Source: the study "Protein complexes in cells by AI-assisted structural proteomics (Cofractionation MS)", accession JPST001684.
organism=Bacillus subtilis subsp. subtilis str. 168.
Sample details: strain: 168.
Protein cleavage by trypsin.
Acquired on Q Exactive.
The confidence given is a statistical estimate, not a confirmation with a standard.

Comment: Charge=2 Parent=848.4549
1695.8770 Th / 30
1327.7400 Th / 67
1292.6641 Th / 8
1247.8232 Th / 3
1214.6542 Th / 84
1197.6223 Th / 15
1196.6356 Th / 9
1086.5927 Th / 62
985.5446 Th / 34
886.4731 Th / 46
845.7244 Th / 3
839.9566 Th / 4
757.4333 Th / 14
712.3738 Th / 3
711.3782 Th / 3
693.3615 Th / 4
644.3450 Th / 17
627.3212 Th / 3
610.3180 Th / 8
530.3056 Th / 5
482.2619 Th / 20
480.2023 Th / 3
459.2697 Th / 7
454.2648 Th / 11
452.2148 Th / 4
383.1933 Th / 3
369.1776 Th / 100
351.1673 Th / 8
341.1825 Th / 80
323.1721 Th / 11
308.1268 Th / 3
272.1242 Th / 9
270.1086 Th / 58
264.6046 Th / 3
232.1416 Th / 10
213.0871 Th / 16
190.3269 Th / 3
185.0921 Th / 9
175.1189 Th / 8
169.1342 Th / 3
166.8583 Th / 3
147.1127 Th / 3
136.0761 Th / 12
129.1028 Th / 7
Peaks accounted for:
175.1189  y1
232.1416  y2
459.2697  y5
530.3056  y6
644.3450  y7
757.4333  y8
886.4731  y9
985.5446  y10
1086.5927  y11
1214.6542  y12
1327.7400  y13
213.0871  b2
270.1086  b3
369.1776  b4
482.2619  b5
610.3180  b6
711.3782  b7
627.3212  y7-NH3
1196.6356  y12-H2O
1197.6223  y12-NH3
351.1673  b4-H2O
693.3615  b7-H2O
185.0921  a2
341.1825  a4
454.2648  a5
839.9566  p-NH3++
272.1242  int(DGV)
Candidate sequences:
- PDGVIQTVEINAGGIGR [very high, 99%]
Modifications: none
Matched intensity: 87%
Backbone bonds with an ion: 13 of 16
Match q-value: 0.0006
Source protein: Alkyl hydroperoxide reductase C (ahpC, P80239)
Protein's organism: Bacillus subtilis
Measured neutral mass: 1694.895 Da
Specificity: one end was not made by the enzyme